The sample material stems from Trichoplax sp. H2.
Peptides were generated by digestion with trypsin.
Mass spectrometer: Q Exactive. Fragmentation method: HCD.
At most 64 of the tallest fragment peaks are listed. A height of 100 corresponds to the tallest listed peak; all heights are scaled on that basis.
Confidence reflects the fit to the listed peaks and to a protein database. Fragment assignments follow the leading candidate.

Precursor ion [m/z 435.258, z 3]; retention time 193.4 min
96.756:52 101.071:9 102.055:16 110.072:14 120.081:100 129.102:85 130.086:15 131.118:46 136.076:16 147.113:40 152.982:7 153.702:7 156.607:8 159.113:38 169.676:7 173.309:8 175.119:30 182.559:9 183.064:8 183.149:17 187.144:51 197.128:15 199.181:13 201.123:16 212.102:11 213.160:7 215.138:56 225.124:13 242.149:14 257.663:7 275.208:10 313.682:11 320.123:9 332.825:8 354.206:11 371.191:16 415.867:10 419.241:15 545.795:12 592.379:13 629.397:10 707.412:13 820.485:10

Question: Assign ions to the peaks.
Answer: 147.11 -> y1 +K, 275.21 -> y2 +K, 592.38 -> y5 +GFI, 707.41 -> y6 +D, 354.21 -> y6(2+), 820.49 -> y7 +L, 242.15 -> b2 +LQ, 371.19 -> b3 +E, 129.10 -> y1-H2O, 130.09 -> y1-NH3, 225.12 -> b2-NH3, 320.12 -> internal DGF, 101.07 -> Imm-Q, 102.06 -> Imm-E, 120.08 -> Imm-F

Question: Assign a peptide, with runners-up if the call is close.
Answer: LQEILDGFIKK
Probability: 0.99
Runners-up: n/a

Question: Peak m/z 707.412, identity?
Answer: Identity of m/z 707.412: y6 - the last 6 residues (DGFIKK), charge 1+.

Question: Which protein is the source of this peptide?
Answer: Eukaryotic translation initiation factor 5 (TRIADDRAFT_50382, B3RYX9, Trichoplax adhaerens), residues 85 to 95.

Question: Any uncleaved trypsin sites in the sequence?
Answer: 1, located after K10.

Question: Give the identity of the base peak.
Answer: That's Imm-F at m/z 120.081, in other words the immonium ion of phenylalanine.